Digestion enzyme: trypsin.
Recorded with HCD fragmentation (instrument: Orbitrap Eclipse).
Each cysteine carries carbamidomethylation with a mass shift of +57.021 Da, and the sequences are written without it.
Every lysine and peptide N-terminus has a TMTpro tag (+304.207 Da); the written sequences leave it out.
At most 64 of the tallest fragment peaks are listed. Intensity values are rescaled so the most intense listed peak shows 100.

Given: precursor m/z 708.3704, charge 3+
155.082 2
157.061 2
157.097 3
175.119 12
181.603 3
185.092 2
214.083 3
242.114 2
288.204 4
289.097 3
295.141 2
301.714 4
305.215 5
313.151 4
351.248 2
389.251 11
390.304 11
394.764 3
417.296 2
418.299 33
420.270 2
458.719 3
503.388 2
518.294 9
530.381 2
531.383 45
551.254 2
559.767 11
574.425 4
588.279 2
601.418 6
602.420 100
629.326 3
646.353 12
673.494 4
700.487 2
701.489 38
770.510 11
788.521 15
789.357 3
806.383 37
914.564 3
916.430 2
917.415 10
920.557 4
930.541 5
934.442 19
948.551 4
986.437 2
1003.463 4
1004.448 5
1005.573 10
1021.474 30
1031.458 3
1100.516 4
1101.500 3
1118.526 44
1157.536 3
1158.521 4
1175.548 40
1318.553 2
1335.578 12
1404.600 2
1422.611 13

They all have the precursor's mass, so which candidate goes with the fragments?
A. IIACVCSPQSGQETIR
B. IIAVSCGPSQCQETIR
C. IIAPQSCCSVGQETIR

Answer: B

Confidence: confident, 99%
Peak identities:
int GP 155.082
int PS-CO 157.097
y1 175.119
int PS 185.092
int GPS 242.114
y2 288.204
int QC 289.097
int PSQ-H2O 295.141
cleaved tag 305.215
int PSQ 313.151
y3 389.251
a1 390.304
b1 418.299
y7-H2O++ 458.719
a2 503.388
y4 518.294
b2 531.383
y9-NH3++ 551.254
y9++ 559.767
a3 574.425
y10++ 588.279
b3 602.420
y5-NH3 629.326
y5 646.353
a4 673.494
b4 701.489
b5-H2O 770.510
b5 788.521
y6-NH3 789.357
y6 806.383
y7-H2O 916.430
y7-NH3 917.415
a6 920.557
b6-H2O 930.541
y7 934.442
b6 948.551
y8-H2O 1003.463
y8-NH3 1004.448
b7 1005.573
y8 1021.474
y9-H2O 1100.516
y9-NH3 1101.500
y9 1118.526
y10-H2O 1157.536
y10-NH3 1158.521
y10 1175.548
y11-NH3 1318.553
y11 1335.578
y12-H2O 1404.600
y12 1422.611